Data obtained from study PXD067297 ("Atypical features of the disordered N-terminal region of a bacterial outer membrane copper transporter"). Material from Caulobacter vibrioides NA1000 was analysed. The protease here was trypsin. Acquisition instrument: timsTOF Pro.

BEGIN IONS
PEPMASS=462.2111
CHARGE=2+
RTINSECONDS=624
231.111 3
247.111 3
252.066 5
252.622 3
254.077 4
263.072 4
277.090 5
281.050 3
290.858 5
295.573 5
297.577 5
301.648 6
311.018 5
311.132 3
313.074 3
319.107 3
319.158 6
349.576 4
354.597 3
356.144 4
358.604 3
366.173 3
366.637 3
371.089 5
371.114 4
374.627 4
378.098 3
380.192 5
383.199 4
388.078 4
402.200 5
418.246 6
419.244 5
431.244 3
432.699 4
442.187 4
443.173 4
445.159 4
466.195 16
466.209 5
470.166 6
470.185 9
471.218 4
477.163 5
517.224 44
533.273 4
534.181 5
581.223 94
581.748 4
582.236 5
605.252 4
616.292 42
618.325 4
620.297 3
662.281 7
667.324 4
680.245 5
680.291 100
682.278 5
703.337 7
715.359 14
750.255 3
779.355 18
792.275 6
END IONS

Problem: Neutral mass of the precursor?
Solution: Multiplying (m/z − 1.00728) by 2 gives a neutral mass of 922.408 Da.

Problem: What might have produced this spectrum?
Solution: GSVVDM(ox)DGK 99%

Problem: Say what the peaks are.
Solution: 319.16 -> y3 | 402.20 -> y4-CH4SO | 466.20 -> y4 | 477.16 -> internal VDM(ox)D | 517.22 -> y5-CH4SO | 581.22 -> y5 | 605.25 -> b6 | 616.29 -> y6-CH4SO | 662.28 -> y6-H2O | 680.29 -> y6 | 715.36 -> y7-CH4SO | 779.36 -> y7